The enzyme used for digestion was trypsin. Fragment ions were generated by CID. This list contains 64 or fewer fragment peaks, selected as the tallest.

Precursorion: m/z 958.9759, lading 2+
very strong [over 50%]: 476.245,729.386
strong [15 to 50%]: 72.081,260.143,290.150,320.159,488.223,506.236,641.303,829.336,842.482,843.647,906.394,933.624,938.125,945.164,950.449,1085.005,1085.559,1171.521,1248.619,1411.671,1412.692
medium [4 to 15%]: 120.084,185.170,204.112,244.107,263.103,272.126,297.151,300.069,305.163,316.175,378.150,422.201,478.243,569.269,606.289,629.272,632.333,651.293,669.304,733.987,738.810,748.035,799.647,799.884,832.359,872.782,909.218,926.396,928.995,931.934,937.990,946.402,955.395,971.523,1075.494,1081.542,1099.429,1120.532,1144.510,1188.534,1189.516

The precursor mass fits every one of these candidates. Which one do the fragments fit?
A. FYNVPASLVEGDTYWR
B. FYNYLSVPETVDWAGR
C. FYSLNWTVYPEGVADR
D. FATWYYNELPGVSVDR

D, namely FATWYYNELPGVSVDR.

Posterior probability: 0.90
Peaks accounted for: 729.386 y7; 476.245 y4; 842.482 y8; 320.159 b3; 1248.619 y11; 1411.671 y12; 506.236 b4; 641.303 a5; 72.081 imm(V); 488.223 b4-18; 1085.559 y10; 950.449 prec-17^2+; 290.150 y2; 1171.521 b9-17; 971.523 y9; 1188.534 b9; 669.304 b5; 632.333 y6; 478.243 a4; 651.293 b5-18; 832.359 b6; 946.402 b7